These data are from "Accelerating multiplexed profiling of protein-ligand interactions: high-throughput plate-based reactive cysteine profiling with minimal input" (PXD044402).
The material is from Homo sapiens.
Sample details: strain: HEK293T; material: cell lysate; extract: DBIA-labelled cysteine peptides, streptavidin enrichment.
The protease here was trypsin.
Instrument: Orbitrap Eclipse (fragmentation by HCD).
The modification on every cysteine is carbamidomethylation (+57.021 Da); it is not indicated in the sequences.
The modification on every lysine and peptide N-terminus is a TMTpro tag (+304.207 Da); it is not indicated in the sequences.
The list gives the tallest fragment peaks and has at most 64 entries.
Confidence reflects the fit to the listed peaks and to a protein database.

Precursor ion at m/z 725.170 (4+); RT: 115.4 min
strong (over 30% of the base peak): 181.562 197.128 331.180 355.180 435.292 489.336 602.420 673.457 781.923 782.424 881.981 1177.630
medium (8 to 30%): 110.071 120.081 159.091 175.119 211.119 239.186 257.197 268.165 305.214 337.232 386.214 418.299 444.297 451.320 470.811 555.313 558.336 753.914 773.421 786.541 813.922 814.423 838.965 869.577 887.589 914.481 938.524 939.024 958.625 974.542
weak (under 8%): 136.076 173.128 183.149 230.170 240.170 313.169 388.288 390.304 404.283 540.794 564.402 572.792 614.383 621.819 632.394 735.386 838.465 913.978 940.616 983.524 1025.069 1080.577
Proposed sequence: IALALTAISLGTARPPPSM[+15.9949]SAAGLAAR (90%)
Mods: oxidation on M19
Molecular formula: C121[13C]7H222N34[15N]2O37S
Precursor neutral mass: 2896.651 Da
Order not fixed by the main ion series: S9-L10, G11-P15, P16-A21, A22-A26
Fragment assignments: {"y(1)": 175.119, "y(6)": 558.336, "y(12)^2+": 572.792, "y(17)^2+": 813.922, "y(19)^2+": 913.978, "b(1)": 418.299, "b(2)": 489.336, "b(3)": 602.420, "b(4)": 673.457, "b(5)": 786.541, "b(6)": 887.589, "b(7)": 958.625, "y(11)-CH4SO": 983.524, "y(12)-CH4SO": 1080.577, "y(12)-CH4SO^2+": 540.794, "y(13)-CH4SO": 1177.630, "y(17)-CH4SO^2+": 781.923, "y(19)-CH4SO^2+": 881.981, "b(6)-H2O": 869.577, "b(7)-H2O": 940.616, "a(1)": 390.304, "internal GTAR": 386.214, "tag ion": 305.214, "y(17)-CH4SO^2+ iso1": 782.424, "y(17)^2+ iso1": 814.423, "y(19)^2+ iso1": 914.481}